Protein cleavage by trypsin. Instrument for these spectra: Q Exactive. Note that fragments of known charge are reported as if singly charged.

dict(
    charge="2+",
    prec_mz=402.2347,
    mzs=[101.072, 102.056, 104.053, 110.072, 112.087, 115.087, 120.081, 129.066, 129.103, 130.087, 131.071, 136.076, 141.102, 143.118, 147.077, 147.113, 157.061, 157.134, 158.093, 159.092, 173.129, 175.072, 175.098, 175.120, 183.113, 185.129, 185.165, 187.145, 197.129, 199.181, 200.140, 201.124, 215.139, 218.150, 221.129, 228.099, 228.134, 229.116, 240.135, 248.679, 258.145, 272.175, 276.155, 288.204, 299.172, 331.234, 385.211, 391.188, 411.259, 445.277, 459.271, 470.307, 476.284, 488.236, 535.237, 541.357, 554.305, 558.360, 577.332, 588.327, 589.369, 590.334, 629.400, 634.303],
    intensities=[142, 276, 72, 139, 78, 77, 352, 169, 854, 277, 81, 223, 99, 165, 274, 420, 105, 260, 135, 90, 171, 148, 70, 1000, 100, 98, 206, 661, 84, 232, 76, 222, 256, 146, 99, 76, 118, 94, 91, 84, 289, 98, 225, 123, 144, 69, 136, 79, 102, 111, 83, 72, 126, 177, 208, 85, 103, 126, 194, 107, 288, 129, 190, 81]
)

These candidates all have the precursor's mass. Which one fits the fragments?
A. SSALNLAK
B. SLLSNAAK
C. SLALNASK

Answer A: SSALNLAK. b and y ions matched: 7 for A, 3 for B and 2 for C.

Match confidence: very strong
Matched peaks: y1 at 147.113; y2 at 218.150; y3 at 331.234; y4 at 445.277; y5 at 558.360; y6 at 629.400; b2 at 175.072; y1-H2O at 129.103; y1-NH3 at 130.087; y2-H2O at 200.140; y2-NH3 at 201.124; b2-H2O at 157.061; b3-H2O at 228.099; a2 at 147.077